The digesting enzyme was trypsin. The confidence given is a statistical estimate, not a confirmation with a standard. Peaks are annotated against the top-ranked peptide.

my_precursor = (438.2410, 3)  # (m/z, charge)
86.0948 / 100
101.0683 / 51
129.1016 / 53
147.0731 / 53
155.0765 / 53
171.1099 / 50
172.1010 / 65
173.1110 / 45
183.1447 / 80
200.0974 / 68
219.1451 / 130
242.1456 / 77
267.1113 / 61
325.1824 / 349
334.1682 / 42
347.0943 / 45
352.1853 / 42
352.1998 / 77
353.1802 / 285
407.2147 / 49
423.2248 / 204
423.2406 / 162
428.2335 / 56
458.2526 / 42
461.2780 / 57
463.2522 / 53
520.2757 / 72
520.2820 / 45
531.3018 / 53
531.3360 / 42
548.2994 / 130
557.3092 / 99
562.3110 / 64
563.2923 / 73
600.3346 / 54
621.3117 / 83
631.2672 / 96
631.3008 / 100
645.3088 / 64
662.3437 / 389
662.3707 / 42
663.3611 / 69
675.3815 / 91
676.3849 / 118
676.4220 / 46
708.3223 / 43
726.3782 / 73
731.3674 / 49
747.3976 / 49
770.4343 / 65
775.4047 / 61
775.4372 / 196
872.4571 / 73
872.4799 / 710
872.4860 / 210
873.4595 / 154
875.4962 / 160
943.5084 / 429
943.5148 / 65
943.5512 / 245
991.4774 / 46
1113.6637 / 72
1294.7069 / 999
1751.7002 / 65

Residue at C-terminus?
Lysine, written K.

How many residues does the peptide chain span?
The peptide has 13 residues.

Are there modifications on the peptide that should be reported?
No modification to report.

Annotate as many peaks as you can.
461.2780 (y4+); 548.2994 (y5+ +S); 662.3437 (y6+ +N); 775.4372 (y7+ +L); 872.4860 (y8+ +P); 943.5148 (y9+ +A); 557.3092 (y11++ +GL); 129.1016 (y1-H2O+); 645.3088 (y6-NH3+); 428.2335 (y8-NH3++); 463.2522 (y9-H2O++); 352.1998 (b4-H2O+); 353.1802 (b4-NH3+); 423.2406 (b5-H2O+); 520.2820 (b6-H2O+); 86.0948 (Imm-L/I)

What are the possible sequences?
QAGLAPLNSKGEK, probability 99%

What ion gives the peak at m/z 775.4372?
The m/z 775.4372 peak is y7+, meaning the last 7 residues (LNSKGEK), charge 1+.